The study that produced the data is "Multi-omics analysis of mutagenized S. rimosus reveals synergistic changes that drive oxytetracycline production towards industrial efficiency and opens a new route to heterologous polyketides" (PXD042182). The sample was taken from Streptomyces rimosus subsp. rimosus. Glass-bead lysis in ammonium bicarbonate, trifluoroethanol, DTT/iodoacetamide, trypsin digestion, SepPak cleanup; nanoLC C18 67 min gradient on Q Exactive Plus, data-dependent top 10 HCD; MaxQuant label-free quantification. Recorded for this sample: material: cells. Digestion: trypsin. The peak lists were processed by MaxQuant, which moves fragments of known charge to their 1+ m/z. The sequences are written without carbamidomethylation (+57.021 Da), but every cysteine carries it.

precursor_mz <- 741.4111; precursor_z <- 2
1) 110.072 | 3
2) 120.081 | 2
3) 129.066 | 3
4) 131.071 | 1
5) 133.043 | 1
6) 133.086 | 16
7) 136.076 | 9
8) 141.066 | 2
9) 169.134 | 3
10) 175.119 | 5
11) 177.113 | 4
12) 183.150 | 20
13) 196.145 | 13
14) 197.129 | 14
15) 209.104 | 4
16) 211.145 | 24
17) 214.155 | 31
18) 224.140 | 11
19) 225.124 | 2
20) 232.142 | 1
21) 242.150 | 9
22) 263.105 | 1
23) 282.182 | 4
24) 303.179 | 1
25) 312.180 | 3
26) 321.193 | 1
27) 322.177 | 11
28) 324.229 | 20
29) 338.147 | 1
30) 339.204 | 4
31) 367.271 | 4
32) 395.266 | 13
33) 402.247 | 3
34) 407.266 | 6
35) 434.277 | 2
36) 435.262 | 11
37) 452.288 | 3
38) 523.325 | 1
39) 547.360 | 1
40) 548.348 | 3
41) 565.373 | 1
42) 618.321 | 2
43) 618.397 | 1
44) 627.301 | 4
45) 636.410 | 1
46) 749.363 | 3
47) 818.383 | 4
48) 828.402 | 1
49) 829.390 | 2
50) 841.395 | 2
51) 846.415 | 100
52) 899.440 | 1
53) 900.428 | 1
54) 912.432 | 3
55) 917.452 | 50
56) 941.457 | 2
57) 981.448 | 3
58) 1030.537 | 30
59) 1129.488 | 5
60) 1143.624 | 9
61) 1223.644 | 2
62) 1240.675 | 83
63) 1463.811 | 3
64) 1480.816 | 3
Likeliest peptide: QLPLLAPMSEVAGR [very high, 99%]
Monoisotopic mass: 1480.8072 Da; Error: +0.3 ppm; Explained intensity: 80%; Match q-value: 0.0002; Source protein: Alanine dehydrogenase (ald2, A0ABY3Z976); Protein positions: 126-139; Taxon: Streptomyces rimosus; Precursor neutral mass: 1480.808 Da
Peak identities:
ion	m/z
y8	846.415
y12	1240.675
y9	917.452
a2	214.155
y10	1030.537
int(LP)	211.145
int(LP-CO)	183.150
int(LPL)	324.229
int(PLLA)	395.266
b3-NH3	322.177
b2-H2O	224.140
b4-NH3	435.262
b2	242.150
y11	1143.624
y1	175.119
b3	339.204
int(LAP)	282.182
y4	402.247
int(AG)	129.066
y7	749.363
b5-NH3	548.348
b4	452.288
y8-NH3	829.390
y6	618.321
b4-H2O	434.277
y12-NH3	1223.644
b2-NH3	225.124
b6	636.410
y9-NH3	900.428
b5	565.373
y3	303.179
y2	232.142
y8-H2O	828.402
b6-H2O	618.397
b3-H2O	321.193
b5-H2O	547.360
y9-H2O	899.440